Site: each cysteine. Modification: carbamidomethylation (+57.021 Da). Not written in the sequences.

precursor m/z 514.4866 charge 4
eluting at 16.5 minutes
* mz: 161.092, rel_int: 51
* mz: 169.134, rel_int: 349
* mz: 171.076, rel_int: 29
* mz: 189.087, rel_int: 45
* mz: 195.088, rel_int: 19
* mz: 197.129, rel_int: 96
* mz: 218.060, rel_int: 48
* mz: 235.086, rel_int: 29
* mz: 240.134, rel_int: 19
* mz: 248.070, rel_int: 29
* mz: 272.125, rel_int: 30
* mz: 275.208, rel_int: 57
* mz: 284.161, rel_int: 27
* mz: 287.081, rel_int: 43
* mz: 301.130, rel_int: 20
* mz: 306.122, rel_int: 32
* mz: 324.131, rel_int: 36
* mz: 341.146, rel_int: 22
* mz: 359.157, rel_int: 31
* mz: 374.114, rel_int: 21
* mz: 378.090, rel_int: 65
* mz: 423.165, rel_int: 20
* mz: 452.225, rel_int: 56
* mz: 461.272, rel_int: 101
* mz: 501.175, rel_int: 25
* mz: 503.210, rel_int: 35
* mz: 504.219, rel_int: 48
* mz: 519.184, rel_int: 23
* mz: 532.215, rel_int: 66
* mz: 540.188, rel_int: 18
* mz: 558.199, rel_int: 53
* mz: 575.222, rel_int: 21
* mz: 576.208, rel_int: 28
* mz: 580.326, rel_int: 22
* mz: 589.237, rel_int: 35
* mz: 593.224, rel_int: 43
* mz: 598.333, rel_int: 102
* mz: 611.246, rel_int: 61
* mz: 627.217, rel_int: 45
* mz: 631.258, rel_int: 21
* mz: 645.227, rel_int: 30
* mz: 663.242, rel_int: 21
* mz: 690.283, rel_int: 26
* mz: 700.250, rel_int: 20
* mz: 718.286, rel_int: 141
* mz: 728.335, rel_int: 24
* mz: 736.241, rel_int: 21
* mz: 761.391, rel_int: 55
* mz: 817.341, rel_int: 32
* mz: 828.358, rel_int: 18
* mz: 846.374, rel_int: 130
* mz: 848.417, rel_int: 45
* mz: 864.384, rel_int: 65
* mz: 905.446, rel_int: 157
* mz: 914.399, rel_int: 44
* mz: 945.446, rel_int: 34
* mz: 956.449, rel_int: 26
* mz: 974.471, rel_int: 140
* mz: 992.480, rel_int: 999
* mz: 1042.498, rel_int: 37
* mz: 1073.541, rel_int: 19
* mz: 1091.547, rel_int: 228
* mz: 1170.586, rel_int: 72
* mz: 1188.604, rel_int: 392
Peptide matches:
  STTSCGCLPVSGSYHGEKK - confident, 99%
Mods: only the fixed ones
Chemical formula: C84H135N25O31S2
Calculated mass: 2053.9197 Da
Precursor mass error: -1.2 ppm
Cleavages seen: 10 of 18
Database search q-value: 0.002
Measured neutral mass: 2053.917 Da
Termini: one end was not made by the enzyme
Stretches of unproven order: S1-T2, T3-L8, G16-E17
Matched peaks: 992.48 y9, 1188.60 y11, 169.13 int. PV-CO, 1091.55 y10, 905.45 y8, 974.47 y9-H2O, 598.33 y5, 461.27 y4, 197.13 int. PV, 1170.59 y11-H2O, 378.09 int. CGC, 275.21 y2, 452.23 int. HGEK, 761.39 y6, 161.09 a2, 218.06 int. CG, 848.42 y7, 189.09 b2, 324.13 int. HGE, 817.34 b16-H2O++, 306.12 int. HGE-H2O, 359.16 b4-H2O, 272.13 b3-H2O, 248.07 int. SC, 171.08 b2-H2O, 576.21 b6-H2O, 284.16 int. PVS, 519.18 b5-H2O, 580.33 y5-H2O, 736.24 b7-H2O, 301.13 int. YH, 195.09 int. HG, 1073.54 y10-H2O

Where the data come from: The protease used was trypsin. Acquisition was done on Q Exactive.